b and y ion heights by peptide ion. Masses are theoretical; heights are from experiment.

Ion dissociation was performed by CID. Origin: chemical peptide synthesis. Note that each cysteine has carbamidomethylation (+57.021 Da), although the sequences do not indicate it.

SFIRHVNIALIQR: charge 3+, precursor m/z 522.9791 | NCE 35
<peaks>
mz:175.1190 | height:3 | annotation:y1
mz:235.1077 | height:5 | annotation:b2
mz:265.1765 | height:1 | annotation:y4++
mz:303.1775 | height:8 | annotation:y2
mz:321.1795 | height:3 | annotation:b5++
mz:348.1918 | height:2 | annotation:b3
mz:357.2371 | height:6 | annotation:y6++
mz:370.7137 | height:14 | annotation:b6++
mz:414.2585 | height:3 | annotation:y7++
mz:416.2616 | height:27 | annotation:y3
mz:427.7352 | height:100 | annotation:b7++
mz:463.7927 | height:5 | annotation:y8++
mz:484.2773 | height:77 | annotation:b8++
mz:504.2929 | height:20 | annotation:b4
mz:519.7958 | height:1 | annotation:b9++
mz:529.3456 | height:43 | annotation:y4
mz:532.3222 | height:2 | annotation:y9++
mz:576.3378 | height:17 | annotation:b10++
mz:600.3828 | height:63 | annotation:y5
mz:610.3727 | height:14 | annotation:y10++
mz:632.8799 | height:4 | annotation:b11++
mz:641.3518 | height:24 | annotation:b5
mz:666.9148 | height:45 | annotation:y11++
mz:696.9092 | height:3 | annotation:b12++
mz:713.4669 | height:22 | annotation:y6
mz:740.4202 | height:11 | annotation:b6
mz:740.4490 | height:11 | annotation:y12++
mz:827.5098 | height:20 | annotation:y7
mz:854.4631 | height:5 | annotation:b7
mz:926.5782 | height:1 | annotation:y8
mz:967.5472 | height:1 | annotation:b8
mz:1038.5844 | height:1 | annotation:b9
mz:1063.6371 | height:1 | annotation:y9
mz:1151.6683 | height:1 | annotation:b10
mz:1264.7524 | height:1 | annotation:b11
</peaks>

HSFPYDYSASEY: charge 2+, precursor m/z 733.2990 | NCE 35
<peaks>
mz:225.0982 | height:3 | annotation:b2
mz:311.1237 | height:18 | annotation:y2
mz:372.1666 | height:16 | annotation:b3
mz:374.1585 | height:1 | annotation:b6++
mz:398.1558 | height:27 | annotation:y3
mz:455.6901 | height:6 | annotation:b7++
mz:469.1929 | height:19 | annotation:y4
mz:469.2194 | height:19 | annotation:b4
mz:499.2061 | height:13 | annotation:b8++
mz:534.7247 | height:32 | annotation:b9++
mz:556.2249 | height:52 | annotation:y5
mz:578.2407 | height:27 | annotation:b10++
mz:632.2827 | height:25 | annotation:b5
mz:642.7620 | height:96 | annotation:b11++
mz:719.2883 | height:19 | annotation:y6
mz:747.3097 | height:28 | annotation:b6
mz:834.3152 | height:17 | annotation:y7
mz:910.3730 | height:89 | annotation:b7
mz:997.3785 | height:37 | annotation:y8
mz:997.4050 | height:37 | annotation:b8
mz:1068.4421 | height:100 | annotation:b9
mz:1094.4313 | height:22 | annotation:y9
mz:1155.4741 | height:55 | annotation:b10
mz:1241.4998 | height:1 | annotation:y10
mz:1284.5167 | height:52 | annotation:b11
mz:1328.5317 | height:1 | annotation:y11
</peaks>

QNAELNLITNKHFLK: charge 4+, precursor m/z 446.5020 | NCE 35
<peaks>
mz:147.1128 | height:6 | annotation:y1
mz:182.1129 | height:1 | annotation:y4+++
mz:204.1363 | height:1 | annotation:y3++
mz:243.1088 | height:5 | annotation:b2
mz:260.1969 | height:4 | annotation:y2
mz:262.8255 | height:2 | annotation:y6+++
mz:272.6657 | height:3 | annotation:y4++
mz:296.5081 | height:4 | annotation:y7+++
mz:314.1459 | height:4 | annotation:b3
mz:334.2028 | height:14 | annotation:y8+++
mz:336.7132 | height:3 | annotation:y5++
mz:371.8975 | height:16 | annotation:y9+++
mz:393.7347 | height:6 | annotation:y6++
mz:407.2653 | height:6 | annotation:y3
mz:409.9118 | height:36 | annotation:y10+++
mz:443.1885 | height:1 | annotation:b4
mz:444.2585 | height:1 | annotation:y7++
mz:447.6065 | height:1 | annotation:y11+++
mz:459.5809 | height:3 | annotation:b12+++
mz:490.6207 | height:11 | annotation:y12+++
mz:500.8005 | height:100 | annotation:y8++
mz:508.6037 | height:9 | annotation:b13+++
mz:514.2997 | height:38 | annotation:y13+++
mz:544.3242 | height:13 | annotation:y4
mz:546.2984 | height:12 | annotation:b14+++
mz:552.3140 | height:14 | annotation:y14+++
mz:556.2725 | height:18 | annotation:b5
mz:557.3426 | height:81 | annotation:y9++
mz:614.3641 | height:47 | annotation:y10++
mz:620.3383 | height:41 | annotation:b11++
mz:670.3155 | height:26 | annotation:b6
mz:670.9061 | height:26 | annotation:y11++
mz:672.4191 | height:7 | annotation:y5
mz:735.4274 | height:3 | annotation:y12++
mz:762.4019 | height:1 | annotation:b13++
mz:770.9459 | height:1 | annotation:y13++
mz:783.3995 | height:5 | annotation:b7
mz:786.4621 | height:1 | annotation:y6
mz:818.9439 | height:1 | annotation:b14++
mz:887.5098 | height:1 | annotation:y7
mz:997.5313 | height:1 | annotation:b9
mz:1000.5938 | height:1 | annotation:y8
mz:1111.5742 | height:1 | annotation:b10
</peaks>

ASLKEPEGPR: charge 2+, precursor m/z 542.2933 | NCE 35
<peaks>
mz:159.0764 | height:1 | annotation:b2
mz:175.1190 | height:1 | annotation:y1
mz:265.1526 | height:1 | annotation:b5++
mz:272.1605 | height:2 | annotation:b3
mz:272.1717 | height:2 | annotation:y2
mz:278.1479 | height:1 | annotation:y5++
mz:329.1932 | height:29 | annotation:y3
mz:342.6692 | height:1 | annotation:y6++
mz:378.2003 | height:1 | annotation:b7++
mz:400.2554 | height:7 | annotation:b4
mz:406.7111 | height:20 | annotation:b8++
mz:406.7167 | height:20 | annotation:y7++
mz:455.2375 | height:1 | annotation:b9++
mz:458.2358 | height:3 | annotation:y4
mz:529.2980 | height:28 | annotation:b5
mz:555.2885 | height:100 | annotation:y5
mz:626.3508 | height:1 | annotation:b6
mz:684.3311 | height:74 | annotation:y6
mz:755.3934 | height:12 | annotation:b7
mz:812.4149 | height:22 | annotation:b8
mz:812.4261 | height:22 | annotation:y7
mz:909.4677 | height:1 | annotation:b9
mz:925.5101 | height:3 | annotation:y8
mz:1012.5422 | height:1 | annotation:y9
</peaks>

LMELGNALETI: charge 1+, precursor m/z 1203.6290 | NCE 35
<peaks>
mz:374.1744 | height:3 | annotation:b3
mz:475.2762 | height:2 | annotation:y4
mz:487.2585 | height:3 | annotation:b4
mz:544.2800 | height:3 | annotation:b5
mz:546.3134 | height:2 | annotation:y5
mz:658.3229 | height:8 | annotation:b6
mz:660.3563 | height:4 | annotation:y6
mz:717.3777 | height:12 | annotation:y7
mz:729.3600 | height:30 | annotation:b7
mz:830.4618 | height:43 | annotation:y8
mz:842.4440 | height:43 | annotation:b8
mz:959.5044 | height:28 | annotation:y9
mz:971.4866 | height:88 | annotation:b9
mz:1072.5343 | height:100 | annotation:b10
mz:1090.5449 | height:6 | annotation:y10
</peaks>

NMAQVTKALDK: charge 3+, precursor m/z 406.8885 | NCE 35
<peaks>
mz:147.1128 | height:1 | annotation:y1
mz:188.1155 | height:1 | annotation:y3++
mz:246.0907 | height:8 | annotation:b2
mz:262.1397 | height:1 | annotation:y2
mz:287.6816 | height:1 | annotation:y5++
mz:317.1278 | height:1 | annotation:b3
mz:338.2054 | height:1 | annotation:y6++
mz:375.2238 | height:2 | annotation:y3
mz:387.2024 | height:4 | annotation:b7++
mz:387.7396 | height:4 | annotation:y7++
mz:445.1864 | height:1 | annotation:b4
mz:446.2609 | height:2 | annotation:y4
mz:451.7689 | height:4 | annotation:y8++
mz:479.2629 | height:1 | annotation:b9++
mz:487.2875 | height:100 | annotation:y9++
mz:536.7764 | height:1 | annotation:b10++
mz:544.2548 | height:1 | annotation:b5
mz:552.8077 | height:10 | annotation:y10++
mz:574.3559 | height:1 | annotation:y5
mz:645.3025 | height:1 | annotation:b6
mz:675.4036 | height:1 | annotation:y6
mz:773.3975 | height:1 | annotation:b7
mz:774.4720 | height:1 | annotation:y7
mz:844.4346 | height:1 | annotation:b8
mz:973.5677 | height:1 | annotation:y9
</peaks>

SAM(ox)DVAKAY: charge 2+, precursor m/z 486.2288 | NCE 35
<peaks>
mz:159.0764 | height:3 | annotation:b2
mz:182.0812 | height:36 | annotation:y1
mz:253.1183 | height:27 | annotation:y2
mz:276.1630 | height:1 | annotation:y5++
mz:306.1118 | height:5 | annotation:b3
mz:360.1733 | height:3 | annotation:b7++
mz:381.2133 | height:27 | annotation:y3
mz:395.6918 | height:16 | annotation:b8++
mz:407.1942 | height:100 | annotation:y7++
mz:421.1388 | height:8 | annotation:b4
mz:442.7128 | height:6 | annotation:y8++
mz:452.2504 | height:51 | annotation:y4
mz:520.2072 | height:30 | annotation:b5
mz:551.3188 | height:11 | annotation:y5
mz:591.2443 | height:26 | annotation:b6
mz:666.3457 | height:35 | annotation:y6
mz:719.3392 | height:25 | annotation:b7
mz:790.3763 | height:69 | annotation:b8
mz:813.3811 | height:20 | annotation:y7
mz:884.4182 | height:1 | annotation:y8
</peaks>

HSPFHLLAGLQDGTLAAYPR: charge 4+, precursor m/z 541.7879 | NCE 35
<peaks>
mz:175.1190 | height:1 | annotation:y1
mz:218.1212 | height:1 | annotation:y3++
mz:225.0982 | height:1 | annotation:b2
mz:235.1133 | height:1 | annotation:b4++
mz:240.4590 | height:1 | annotation:b6+++
mz:253.6397 | height:1 | annotation:y4++
mz:272.1717 | height:6 | annotation:y2
mz:278.1537 | height:1 | annotation:b7+++
mz:289.1583 | height:2 | annotation:y5++
mz:301.8327 | height:1 | annotation:b8+++
mz:303.6428 | height:2 | annotation:b5++
mz:322.1510 | height:1 | annotation:b3
mz:345.7003 | height:9 | annotation:y6++
mz:360.1848 | height:6 | annotation:b6++
mz:396.2242 | height:3 | annotation:y7++
mz:401.2207 | height:2 | annotation:b11+++
mz:416.7269 | height:8 | annotation:b7++
mz:435.2350 | height:27 | annotation:y3
mz:439.5630 | height:3 | annotation:b12+++
mz:452.2454 | height:9 | annotation:b8++
mz:458.5702 | height:5 | annotation:b13+++
mz:469.2194 | height:3 | annotation:b4
mz:480.7561 | height:8 | annotation:b9++
mz:482.2484 | height:3 | annotation:y9++
mz:492.2528 | height:18 | annotation:b14+++
mz:506.2722 | height:43 | annotation:y4
mz:529.9474 | height:30 | annotation:b15+++
mz:537.2982 | height:3 | annotation:b10++
mz:546.2776 | height:1 | annotation:y10++
mz:553.6265 | height:61 | annotation:b16+++
mz:565.9774 | height:2 | annotation:y16+++
mz:577.3055 | height:100 | annotation:b17+++
mz:577.3093 | height:100 | annotation:y5
mz:601.3275 | height:3 | annotation:b11++
mz:606.2783 | height:3 | annotation:b5
mz:615.0002 | height:1 | annotation:y17+++
mz:631.6600 | height:10 | annotation:b18+++
mz:647.3511 | height:3 | annotation:y18+++
mz:658.8409 | height:7 | annotation:b12++
mz:664.0109 | height:6 | annotation:b19+++
mz:666.8489 | height:1 | annotation:y13++
mz:676.3618 | height:2 | annotation:y19+++
mz:687.3517 | height:3 | annotation:b13++
mz:690.3933 | height:26 | annotation:y6
mz:737.8755 | height:34 | annotation:b14++
mz:791.4410 | height:2 | annotation:y7
mz:794.4175 | height:10 | annotation:b15++
mz:832.4464 | height:1 | annotation:b7
mz:848.4625 | height:1 | annotation:y8
mz:865.4547 | height:3 | annotation:b17++
mz:903.4835 | height:1 | annotation:b8
mz:963.4894 | height:1 | annotation:y9
mz:970.5231 | height:1 | annotation:y18++
mz:1014.0391 | height:1 | annotation:y19++
mz:1073.5891 | height:1 | annotation:b10
mz:1201.6477 | height:1 | annotation:b11
</peaks>

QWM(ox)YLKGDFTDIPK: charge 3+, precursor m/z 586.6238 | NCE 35
<peaks>
mz:179.1284 | height:1 | annotation:y3++
mz:244.1656 | height:21 | annotation:y2
mz:287.1658 | height:4 | annotation:y5++
mz:315.1452 | height:3 | annotation:b2
mz:357.2496 | height:34 | annotation:y3
mz:360.7000 | height:7 | annotation:y6++
mz:433.7151 | height:2 | annotation:b6++
mz:462.1806 | height:6 | annotation:b3
mz:462.2258 | height:6 | annotation:b7++
mz:472.2766 | height:13 | annotation:y4
mz:510.7717 | height:87 | annotation:y9++
mz:519.7393 | height:5 | annotation:b8++
mz:567.3137 | height:100 | annotation:y10++
mz:573.3243 | height:23 | annotation:y5
mz:593.2735 | height:1 | annotation:b9++
mz:625.2439 | height:2 | annotation:b4
mz:648.8453 | height:75 | annotation:y11++
mz:701.3108 | height:11 | annotation:b11++
mz:720.3926 | height:41 | annotation:y6
mz:722.3630 | height:48 | annotation:y12++
mz:738.3279 | height:5 | annotation:b5
mz:757.8528 | height:7 | annotation:b12++
mz:806.3792 | height:8 | annotation:b13++
mz:815.4027 | height:11 | annotation:y13++
mz:835.4196 | height:7 | annotation:y7
mz:866.4229 | height:2 | annotation:b6
mz:892.4411 | height:23 | annotation:y8
mz:923.4444 | height:1 | annotation:b7
mz:1020.5360 | height:2 | annotation:y9
mz:1038.4713 | height:1 | annotation:b8
mz:1133.6201 | height:1 | annotation:y10
mz:1185.5398 | height:1 | annotation:b9
mz:1514.6985 | height:1 | annotation:b12
</peaks>

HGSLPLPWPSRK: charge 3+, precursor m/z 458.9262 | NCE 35
<peaks>
mz:147.1128 | height:1 | annotation:y1
mz:152.1106 | height:1 | annotation:y2++
mz:195.0876 | height:2 | annotation:b2
mz:198.1055 | height:1 | annotation:b4++
mz:244.1530 | height:8 | annotation:y4++
mz:246.6319 | height:26 | annotation:b5++
mz:282.1197 | height:1 | annotation:b3
mz:303.1739 | height:4 | annotation:b6++
mz:303.2139 | height:4 | annotation:y2
mz:337.1927 | height:1 | annotation:y5++
mz:351.7003 | height:29 | annotation:b7++
mz:385.7190 | height:100 | annotation:y6++
mz:390.2459 | height:4 | annotation:y3
mz:395.2037 | height:39 | annotation:b4
mz:442.2610 | height:5 | annotation:y7++
mz:444.7400 | height:7 | annotation:b8++
mz:487.2987 | height:94 | annotation:y4
mz:490.7874 | height:1 | annotation:y8++
mz:492.2565 | height:3 | annotation:b5
mz:493.2664 | height:6 | annotation:b9++
mz:547.3295 | height:2 | annotation:y9++
mz:590.8455 | height:4 | annotation:y10++
mz:605.3406 | height:99 | annotation:b6
mz:614.8329 | height:4 | annotation:b11++
mz:619.3562 | height:8 | annotation:y11++
mz:673.3780 | height:15 | annotation:y5
mz:702.3933 | height:2 | annotation:b7
mz:770.4308 | height:38 | annotation:y6
mz:883.5148 | height:1 | annotation:y7
mz:888.4727 | height:4 | annotation:b8
mz:980.5676 | height:1 | annotation:y8
mz:1093.6517 | height:1 | annotation:y9
</peaks>

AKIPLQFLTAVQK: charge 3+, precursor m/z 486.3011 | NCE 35
<peaks>
mz:138.0893 | height:1 | annotation:y2++
mz:147.1128 | height:2 | annotation:y1
mz:157.1153 | height:1 | annotation:b3++
mz:187.6235 | height:1 | annotation:y3++
mz:200.1394 | height:14 | annotation:b2
mz:205.6417 | height:1 | annotation:b4++
mz:223.1421 | height:1 | annotation:y4++
mz:262.1837 | height:2 | annotation:b5++
mz:273.6659 | height:7 | annotation:y5++
mz:275.1714 | height:3 | annotation:y2
mz:313.2234 | height:11 | annotation:b3
mz:330.2080 | height:10 | annotation:y6++
mz:374.2398 | height:14 | annotation:y3
mz:399.7473 | height:39 | annotation:b7++
mz:403.7422 | height:25 | annotation:y7++
mz:410.2762 | height:4 | annotation:b4
mz:445.2769 | height:27 | annotation:y4
mz:456.2893 | height:74 | annotation:b8++
mz:467.7715 | height:10 | annotation:y8++
mz:506.8131 | height:19 | annotation:b9++
mz:523.3602 | height:15 | annotation:b5
mz:524.3135 | height:7 | annotation:y9++
mz:542.3317 | height:10 | annotation:b10++
mz:546.3246 | height:100 | annotation:y5
mz:572.8398 | height:15 | annotation:y10++
mz:591.8659 | height:4 | annotation:b11++
mz:629.3819 | height:47 | annotation:y11++
mz:651.4188 | height:25 | annotation:b6
mz:655.8952 | height:24 | annotation:b12++
mz:659.4086 | height:34 | annotation:y6
mz:693.4294 | height:2 | annotation:y12++
mz:798.4872 | height:19 | annotation:b7
mz:806.4771 | height:53 | annotation:y7
mz:911.5713 | height:3 | annotation:b8
mz:934.5356 | height:1 | annotation:y8
mz:1012.6190 | height:1 | annotation:b9
mz:1047.6198 | height:1 | annotation:y9
mz:1083.6561 | height:1 | annotation:b10
mz:1182.7245 | height:1 | annotation:b11
</peaks>

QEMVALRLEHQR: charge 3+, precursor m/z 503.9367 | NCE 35
<peaks>
mz:152.0924 | height:1 | annotation:y2++
mz:175.1190 | height:3 | annotation:y1
mz:220.6219 | height:2 | annotation:y3++
mz:258.1085 | height:3 | annotation:b2
mz:285.1432 | height:1 | annotation:y4++
mz:303.1775 | height:2 | annotation:y2
mz:341.6852 | height:2 | annotation:y5++
mz:389.1489 | height:3 | annotation:b3
mz:414.7234 | height:1 | annotation:b7++
mz:419.7357 | height:15 | annotation:y6++
mz:440.2365 | height:11 | annotation:y3
mz:471.2655 | height:17 | annotation:b8++
mz:476.2778 | height:29 | annotation:y7++
mz:488.2173 | height:3 | annotation:b4
mz:511.7963 | height:100 | annotation:y8++
mz:559.2545 | height:1 | annotation:b5
mz:561.3306 | height:24 | annotation:y9++
mz:569.2791 | height:2 | annotation:y4
mz:604.3162 | height:1 | annotation:b10++
mz:626.8508 | height:37 | annotation:y10++
mz:668.3455 | height:1 | annotation:b11++
mz:672.3385 | height:1 | annotation:b6
mz:682.3631 | height:4 | annotation:y5
mz:691.3721 | height:4 | annotation:y11++
mz:828.4396 | height:1 | annotation:b7
mz:951.5483 | height:1 | annotation:y7
</peaks>